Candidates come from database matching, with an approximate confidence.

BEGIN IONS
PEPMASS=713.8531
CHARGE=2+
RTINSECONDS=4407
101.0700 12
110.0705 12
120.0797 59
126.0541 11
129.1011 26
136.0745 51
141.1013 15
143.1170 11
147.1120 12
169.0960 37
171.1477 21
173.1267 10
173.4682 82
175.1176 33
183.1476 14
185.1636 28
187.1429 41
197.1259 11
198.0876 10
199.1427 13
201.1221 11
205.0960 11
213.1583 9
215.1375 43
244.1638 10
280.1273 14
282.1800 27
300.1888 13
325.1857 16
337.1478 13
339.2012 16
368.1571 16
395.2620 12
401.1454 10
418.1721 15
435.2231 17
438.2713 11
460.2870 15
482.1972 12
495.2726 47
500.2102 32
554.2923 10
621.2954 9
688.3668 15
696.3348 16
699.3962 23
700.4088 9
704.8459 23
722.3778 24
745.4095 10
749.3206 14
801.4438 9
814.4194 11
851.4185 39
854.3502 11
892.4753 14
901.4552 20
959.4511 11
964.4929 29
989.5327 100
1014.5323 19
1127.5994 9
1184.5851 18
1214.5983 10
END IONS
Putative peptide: QNGYLEFDALTR (confidence 0.99)
Mods: none
Elemental formula: C63H95N17O21
Error: +2.0 ppm
Intensity explained: 20%
Explained peaks: [(101.0700, "a(1)"), (120.0797, "imm(F)"), (136.0745, "imm(Y)"), (175.1176, "y(1)"), (460.2870, "y(4)"), (704.8459, "prec-H2O++"), (722.3778, "y(6)"), (851.4185, "y(7)"), (1184.5851, "y(10)")]

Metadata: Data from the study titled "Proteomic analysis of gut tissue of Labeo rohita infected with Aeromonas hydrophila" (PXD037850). Material from Labeo rohita was analysed. Conditions of this sample: material: intestine tissue; treatment: vehicle (PBS injection); time: 48 hours post infection. Proteins were digested with trypsin. MS/MS on Orbitrap Fusion, fragmentation by HCD.